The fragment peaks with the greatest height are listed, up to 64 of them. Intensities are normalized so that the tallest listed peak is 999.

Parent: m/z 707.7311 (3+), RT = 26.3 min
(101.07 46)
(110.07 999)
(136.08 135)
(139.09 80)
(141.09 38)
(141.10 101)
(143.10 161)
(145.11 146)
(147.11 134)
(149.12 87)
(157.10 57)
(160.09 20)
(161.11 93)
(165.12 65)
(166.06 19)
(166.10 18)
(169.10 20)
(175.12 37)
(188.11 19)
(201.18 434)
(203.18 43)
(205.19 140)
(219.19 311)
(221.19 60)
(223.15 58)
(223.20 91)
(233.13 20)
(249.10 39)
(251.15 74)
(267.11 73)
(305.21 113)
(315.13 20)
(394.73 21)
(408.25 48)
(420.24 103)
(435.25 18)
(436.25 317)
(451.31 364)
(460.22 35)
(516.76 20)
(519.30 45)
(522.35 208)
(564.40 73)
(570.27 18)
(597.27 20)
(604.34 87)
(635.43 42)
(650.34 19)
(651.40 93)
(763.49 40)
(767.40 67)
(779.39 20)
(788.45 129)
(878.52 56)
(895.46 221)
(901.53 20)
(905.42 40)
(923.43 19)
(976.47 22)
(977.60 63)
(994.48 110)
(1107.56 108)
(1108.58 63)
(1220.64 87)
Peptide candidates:
#1 [iTRAQ8plex]-DVMEGSALLIHEAK[iTRAQ8plex] - near certain, 99%
Precursor error: -2.2 ppm
Intensity explained: 40%
Cleavages seen: 12 of 13
Observed mass: 2120.171 Da
Residues whose order the peaks leave open: G5-S6
Peak assignments: 110.07 -> imm. H, 305.21 -> whole tag, 394.73 -> y_4²⁺, 420.24 -> b_1, 451.31 -> y_1, 519.30 -> b_2, 522.35 -> y_2, 650.34 -> b_3, 651.40 -> y_3, 779.39 -> b_4, 788.45 -> y_4, 901.53 -> y_5, 905.42 -> b_6-H2O, 923.43 -> b_6, 976.47 -> b_7-H2O, 994.48 -> b_7, 1107.56 -> b_8, 1220.64 -> b_9

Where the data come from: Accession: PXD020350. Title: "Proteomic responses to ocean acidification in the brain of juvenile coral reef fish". The sample was sourced from Acanthochromis polyacanthus. Experimental condition: material: whole brain; time: juvenile, 5 weeks old; extract: protein, tryptic peptides, SCX fractionated; mixed channels: control and elevated CO2 (short-term, long-term, inter-generational) for sensitive and tolerant parental phenotypes. Digestion: trypsin. Acquisition was done on Q Exactive HF.